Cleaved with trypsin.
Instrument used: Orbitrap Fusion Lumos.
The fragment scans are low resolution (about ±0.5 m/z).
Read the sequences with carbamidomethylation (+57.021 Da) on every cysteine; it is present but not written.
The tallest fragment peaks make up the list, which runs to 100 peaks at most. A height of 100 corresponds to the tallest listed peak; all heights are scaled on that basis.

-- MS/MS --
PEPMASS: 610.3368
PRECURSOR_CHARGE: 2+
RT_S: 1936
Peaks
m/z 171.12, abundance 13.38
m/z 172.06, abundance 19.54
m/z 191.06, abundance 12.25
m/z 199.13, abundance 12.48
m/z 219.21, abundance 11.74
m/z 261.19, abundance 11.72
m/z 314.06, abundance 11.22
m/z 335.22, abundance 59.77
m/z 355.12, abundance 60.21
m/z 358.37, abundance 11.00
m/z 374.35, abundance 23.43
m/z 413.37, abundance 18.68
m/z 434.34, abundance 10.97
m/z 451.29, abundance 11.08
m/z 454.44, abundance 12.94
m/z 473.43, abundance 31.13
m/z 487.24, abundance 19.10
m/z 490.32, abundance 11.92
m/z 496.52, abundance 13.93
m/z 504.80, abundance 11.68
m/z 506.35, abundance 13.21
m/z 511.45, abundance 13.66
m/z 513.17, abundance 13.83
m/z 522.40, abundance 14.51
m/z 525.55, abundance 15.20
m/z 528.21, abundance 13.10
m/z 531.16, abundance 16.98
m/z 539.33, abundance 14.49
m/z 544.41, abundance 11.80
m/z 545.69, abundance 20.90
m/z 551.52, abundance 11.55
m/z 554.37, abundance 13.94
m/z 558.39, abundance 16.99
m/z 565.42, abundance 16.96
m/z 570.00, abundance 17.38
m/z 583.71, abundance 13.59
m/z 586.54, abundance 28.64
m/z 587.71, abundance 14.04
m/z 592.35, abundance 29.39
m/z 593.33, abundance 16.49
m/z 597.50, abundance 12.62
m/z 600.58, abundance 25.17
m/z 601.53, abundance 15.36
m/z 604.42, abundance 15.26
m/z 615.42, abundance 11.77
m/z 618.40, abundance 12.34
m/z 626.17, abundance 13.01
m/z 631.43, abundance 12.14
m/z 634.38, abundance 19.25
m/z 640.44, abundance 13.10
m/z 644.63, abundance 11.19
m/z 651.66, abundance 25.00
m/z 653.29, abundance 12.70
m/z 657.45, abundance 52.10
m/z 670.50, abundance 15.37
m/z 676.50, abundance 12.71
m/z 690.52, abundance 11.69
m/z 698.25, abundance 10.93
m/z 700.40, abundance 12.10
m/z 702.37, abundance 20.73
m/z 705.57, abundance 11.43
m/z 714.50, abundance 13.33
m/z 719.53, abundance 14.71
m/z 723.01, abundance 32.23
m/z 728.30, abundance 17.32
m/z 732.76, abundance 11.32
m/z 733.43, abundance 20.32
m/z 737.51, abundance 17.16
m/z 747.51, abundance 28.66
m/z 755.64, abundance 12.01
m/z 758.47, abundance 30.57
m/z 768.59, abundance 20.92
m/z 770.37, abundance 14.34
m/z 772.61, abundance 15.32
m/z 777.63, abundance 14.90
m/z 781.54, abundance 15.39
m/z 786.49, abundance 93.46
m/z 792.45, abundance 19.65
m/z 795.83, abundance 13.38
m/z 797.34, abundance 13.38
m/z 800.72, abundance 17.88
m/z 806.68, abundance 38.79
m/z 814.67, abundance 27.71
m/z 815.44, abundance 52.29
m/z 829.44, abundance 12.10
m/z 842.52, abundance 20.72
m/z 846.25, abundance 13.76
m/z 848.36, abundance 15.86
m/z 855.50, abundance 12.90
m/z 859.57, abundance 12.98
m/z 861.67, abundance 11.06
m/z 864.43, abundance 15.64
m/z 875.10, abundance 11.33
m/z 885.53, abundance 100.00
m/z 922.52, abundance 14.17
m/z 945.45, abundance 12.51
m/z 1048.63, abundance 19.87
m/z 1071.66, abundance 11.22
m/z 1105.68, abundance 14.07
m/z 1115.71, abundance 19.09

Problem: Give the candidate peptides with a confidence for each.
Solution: NGYVEAIVLNK, probability 0.99

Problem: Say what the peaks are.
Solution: b2 (172.06) | y2 (261.19) | b3 (335.22) | y3 (374.35) | b4 (434.34) | y4 (473.43) | y5 (586.54) | y5 13C (587.71) | b6 (634.38) | y6 (657.45) | b7 (747.51) | y7 (786.49) | b8-17 (829.44) | y8 (885.53) | y9 (1048.63) | y10 (1105.68)

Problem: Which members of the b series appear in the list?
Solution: b2, b3, b4, b6 and b7.